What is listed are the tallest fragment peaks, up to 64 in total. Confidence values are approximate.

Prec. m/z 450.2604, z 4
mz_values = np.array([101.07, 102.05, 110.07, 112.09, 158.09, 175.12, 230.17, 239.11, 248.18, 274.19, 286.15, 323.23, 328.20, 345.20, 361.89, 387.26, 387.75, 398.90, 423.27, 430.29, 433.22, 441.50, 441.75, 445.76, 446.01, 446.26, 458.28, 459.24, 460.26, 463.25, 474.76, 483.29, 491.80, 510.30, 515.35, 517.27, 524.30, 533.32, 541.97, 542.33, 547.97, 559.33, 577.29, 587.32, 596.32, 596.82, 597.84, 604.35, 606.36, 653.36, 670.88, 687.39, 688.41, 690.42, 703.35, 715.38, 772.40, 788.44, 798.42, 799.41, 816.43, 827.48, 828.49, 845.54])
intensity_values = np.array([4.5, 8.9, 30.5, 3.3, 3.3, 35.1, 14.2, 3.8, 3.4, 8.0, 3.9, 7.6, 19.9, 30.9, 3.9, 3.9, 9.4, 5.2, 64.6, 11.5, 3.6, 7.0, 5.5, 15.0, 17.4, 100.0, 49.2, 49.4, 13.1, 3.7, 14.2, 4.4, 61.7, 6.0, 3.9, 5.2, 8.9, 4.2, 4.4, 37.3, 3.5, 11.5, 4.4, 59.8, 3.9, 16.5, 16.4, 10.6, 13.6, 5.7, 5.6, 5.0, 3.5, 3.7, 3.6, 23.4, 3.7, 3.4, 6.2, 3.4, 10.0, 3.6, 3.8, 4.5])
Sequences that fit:
1. [TMT6plex]-DLEQTHAEIK[TMT6plex]R	99%
Modified residues: a TMT 6/10/11-plex tag on the N-terminus and a TMT 6/10/11-plex tag on K10
Formula: C72[13C]8H134N20[15N]2O24
Theoretical neutral mass: 1797.0150 Da
Precursor error: -1.4 ppm
Taxon: Chaetomium thermophilum
Measured neutral mass: 1797.012 Da
Order taken from the database: I9-K10
Peak annotations:
ion	m/z
imm Q	101.07
imm E	102.05
imm H	110.07
imm R-NH3	112.09
y1-NH3	158.09
y1	175.12
cleaved tag	230.17
internal TH	239.11
y3++	323.23
y6+++	328.20
b1	345.20
y7+++	361.89
y4++	387.75
y5++	423.27
a2	430.29
p-H2O++++	445.76
p-NH3++++	446.01
b2	458.28
y6-NH3++	483.29
y6++	491.80
y2-NH3	515.35
y7-H2O++	533.32
b10+++	541.97
y7++	542.33
a3	559.33
b8++	577.29
b3	587.32
y8-NH3++	597.84
y8++	606.36
y9++	670.88
a4	687.39
b4	715.38
a5	788.44
b5-H2O	798.42
b5	816.43
y5	845.54

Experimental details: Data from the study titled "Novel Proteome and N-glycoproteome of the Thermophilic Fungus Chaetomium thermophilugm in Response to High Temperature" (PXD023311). The biological source of the sample is Thermochaetoides thermophila. Sample details: strain: CGMCC 3.17990; material: mycelium; medium: CCM medium; time: 3 days growth; temperature: 30, 50 and 55 °C mixed in one TMT set; fraction: 13. Enzyme: trypsin. Fragment spectra were generated by HCD and measured on Q Exactive Plus.